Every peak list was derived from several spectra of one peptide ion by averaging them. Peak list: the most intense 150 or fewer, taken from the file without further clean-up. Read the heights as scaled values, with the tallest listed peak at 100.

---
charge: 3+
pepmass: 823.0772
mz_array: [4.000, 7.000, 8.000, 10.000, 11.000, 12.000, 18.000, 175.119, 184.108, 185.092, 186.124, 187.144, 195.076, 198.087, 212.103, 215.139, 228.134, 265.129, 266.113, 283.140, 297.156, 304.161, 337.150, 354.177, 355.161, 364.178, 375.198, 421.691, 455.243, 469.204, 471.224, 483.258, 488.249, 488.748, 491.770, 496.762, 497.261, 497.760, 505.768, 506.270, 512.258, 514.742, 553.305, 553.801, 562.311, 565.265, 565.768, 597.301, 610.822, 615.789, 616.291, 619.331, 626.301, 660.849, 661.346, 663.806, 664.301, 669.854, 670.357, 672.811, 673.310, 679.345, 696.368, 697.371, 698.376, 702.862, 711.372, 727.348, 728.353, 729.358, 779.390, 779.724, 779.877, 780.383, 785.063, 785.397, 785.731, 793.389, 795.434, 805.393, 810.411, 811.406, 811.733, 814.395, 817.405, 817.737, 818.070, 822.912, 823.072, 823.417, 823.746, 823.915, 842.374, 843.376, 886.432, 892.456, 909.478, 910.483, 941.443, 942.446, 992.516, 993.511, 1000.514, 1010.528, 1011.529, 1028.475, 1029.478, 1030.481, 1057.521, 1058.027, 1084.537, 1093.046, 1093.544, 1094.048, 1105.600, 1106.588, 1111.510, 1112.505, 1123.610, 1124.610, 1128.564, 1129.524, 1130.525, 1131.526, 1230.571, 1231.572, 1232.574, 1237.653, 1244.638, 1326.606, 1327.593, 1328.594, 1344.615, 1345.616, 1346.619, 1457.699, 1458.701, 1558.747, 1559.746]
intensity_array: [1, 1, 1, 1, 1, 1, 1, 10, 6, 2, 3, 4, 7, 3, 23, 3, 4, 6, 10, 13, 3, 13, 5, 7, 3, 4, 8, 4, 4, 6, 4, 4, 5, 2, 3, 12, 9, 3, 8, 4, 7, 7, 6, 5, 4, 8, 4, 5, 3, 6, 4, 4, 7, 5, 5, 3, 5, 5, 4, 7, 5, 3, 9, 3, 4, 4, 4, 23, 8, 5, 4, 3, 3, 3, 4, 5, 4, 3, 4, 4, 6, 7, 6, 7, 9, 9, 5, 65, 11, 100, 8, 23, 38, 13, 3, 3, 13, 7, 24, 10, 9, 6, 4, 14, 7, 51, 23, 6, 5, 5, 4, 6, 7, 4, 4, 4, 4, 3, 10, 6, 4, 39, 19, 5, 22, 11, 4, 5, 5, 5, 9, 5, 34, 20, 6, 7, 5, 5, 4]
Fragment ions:
* 175.119 = y1 +R
* 304.161 = y2 +E
* 375.198 = y3 +A
* 512.258 = y4 +H
* 626.301 = y5 +N
* 727.348 = y6 +T
* 364.178 = y6^2
* 842.374 = y7 +D
* 421.691 = y7^2
* 941.443 = y8 +V
* 471.224 = y8^2
* 1028.475 = y9 +S
* 514.742 = y9^2
* 1129.524 = y10 +T
* 565.265 = y10^2
* 1230.571 = y11 +T
* 615.789 = y11^2
* 1344.615 = y12 +N
* 672.811 = y12^2
* 1457.699 = y13 +I
* 1558.747 = y14 +T
* 779.877 = y14^2
* 886.432 = y16^2 +NV
* 1057.521 = y19^2 +DKV
* 1093.046 = y20^2 +A
* 1128.564 = y21^2 +A
* 785.063 = y22^3 +P
* 212.103 = b2 +NP
* 283.140 = b3 +A
* 354.177 = b4 +A
* 469.204 = b5 +D
* 597.301 = b6 +K
* 696.368 = b7 +V
* 810.411 = b8 +N
* 909.478 = b9 +V
* 455.243 = b9^2
* 1010.528 = b10 +T
* 505.768 = b10^2
* 1123.610 = b11 +I
* 562.311 = b11^2
* 1237.653 = b12 +N
* 619.331 = b12^2
* 669.854 = b13^2 +T
* 1111.510 = y10-H2O
* 1326.606 = y12-H2O
* 1327.593 = y12-NH3
* 663.806 = y12-H2O^2
* 664.301 = y12-NH3^2
* 1084.537 = y20-NH3^2
* 195.076 = b2-NH3
* 265.129 = b3-H2O
* 266.113 = b3-NH3
* 337.150 = b4-NH3
* 679.345 = b7-NH3
* 793.389 = b8-NH3
* 892.456 = b9-NH3
* 992.516 = b10-H2O
* 496.762 = b10-H2O^2
* 1105.600 = b11-H2O
* 1106.588 = b11-NH3
* 553.305 = b11-H2O^2
* 610.822 = b12-NH3^2
* 660.849 = b13-H2O^2
* 661.346 = b13-NH3^2
* 711.372 = b14-H2O^2
* 184.108 = a2
* 817.405 = prec-NH3^3
* 823.072 = prec^3
* 187.144 = int. TI-CO
* 215.139 = int. TI
* 228.134 = int. IN
* 355.161 = int. PAAD
* 483.258 = int. PAADK
* 497.261 = b10-H2O^2 isotope
* 497.760 = b10-H2O^2 2nd isotope
* 506.270 = b10^2 isotope
* 553.801 = b11-H2O^2 isotope
* 565.768 = y10^2 isotope
* 616.291 = y11^2 isotope
* 670.357 = b13^2 isotope
* 673.310 = y12^2 isotope
* 697.371 = b7 isotope
* 728.353 = y6 isotope
* 729.358 = y6 2nd isotope
* 780.383 = y14^2 isotope
* 785.397 = y22^3 isotope
* 785.731 = y22^3 2nd isotope
* 817.737 = prec-NH3^3 isotope
* 818.070 = prec-NH3^3 2nd isotope
* 843.376 = y7 isotope
* 910.483 = b9 isotope
* 942.446 = y8 isotope
* 993.511 = b10-H2O isotope
* 1011.529 = b10 isotope
* 1029.478 = y9 isotope
* 1030.481 = y9 2nd isotope
* 1058.027 = y19^2 isotope
* 1093.544 = y20^2 isotope
* 1094.048 = y20^2 2nd isotope
* 1112.505 = y10-H2O isotope
* 1124.610 = b11 isotope
* 1130.525 = y10 isotope
* 1131.526 = y10 2nd isotope
* 1231.572 = y11 isotope
* 1232.574 = y11 2nd isotope
* 1328.594 = y12-NH3 isotope
* 1345.616 = y12 isotope
* 1346.619 = y12 2nd isotope
* 1458.701 = y13 isotope
* 1559.746 = y14 isotope
Peptide: NPAADKVNVTINTTSVDTNHAER
Est. probability: 99%
Could also be: none found
Bond coverage: 22 of 22 | From protein: Protein YceI (yceI, P0A8X2) | Position in protein: 65-87 | Taxon: Escherichia coli | Residues the ladder does not order: none

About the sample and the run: Source organism: Escherichia coli. The method of fragmentation was HCD.